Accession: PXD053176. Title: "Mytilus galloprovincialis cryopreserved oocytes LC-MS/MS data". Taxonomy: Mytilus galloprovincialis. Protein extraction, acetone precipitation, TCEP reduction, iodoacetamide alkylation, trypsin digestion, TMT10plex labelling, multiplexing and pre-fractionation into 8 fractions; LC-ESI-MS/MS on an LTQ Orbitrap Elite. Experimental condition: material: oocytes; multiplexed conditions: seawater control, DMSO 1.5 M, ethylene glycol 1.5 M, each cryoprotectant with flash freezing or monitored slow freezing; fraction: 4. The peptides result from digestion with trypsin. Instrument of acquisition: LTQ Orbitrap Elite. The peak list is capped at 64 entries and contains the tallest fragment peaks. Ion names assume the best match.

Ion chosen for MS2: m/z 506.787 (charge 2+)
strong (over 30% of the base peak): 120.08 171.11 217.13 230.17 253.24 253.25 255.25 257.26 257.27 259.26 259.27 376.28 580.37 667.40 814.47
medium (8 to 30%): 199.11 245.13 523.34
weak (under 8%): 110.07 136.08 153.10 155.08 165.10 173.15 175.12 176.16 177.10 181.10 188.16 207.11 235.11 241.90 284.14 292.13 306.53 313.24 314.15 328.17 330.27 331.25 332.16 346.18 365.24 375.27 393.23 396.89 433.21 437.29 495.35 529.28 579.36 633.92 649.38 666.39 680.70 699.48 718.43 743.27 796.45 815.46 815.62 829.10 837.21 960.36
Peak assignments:
667.40,y4
120.08,imm F
217.13,internal PF-CO
171.11,a2
580.37,y3
230.17,cleaved tag
814.47,y5
376.28,y1
523.34,y2
199.11,b2
245.13,internal PF
332.16,internal PFS
328.17,b3-H2O
346.18,b3
796.45,y5-H2O
235.11,internal FS
649.38,y4-H2O
207.11,internal FS-CO
181.10,b2-H2O
433.21,b4
314.15,internal PFS-H2O
292.13,internal FSG
Match: TPFSGFK[TMT6plex]
Confidence: near certain, 98%
Close rivals: none in contention
Chemical formula: C46[13C]4H74N9[15N]O12 | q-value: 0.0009 | Measured neutral mass: 1011.559 Da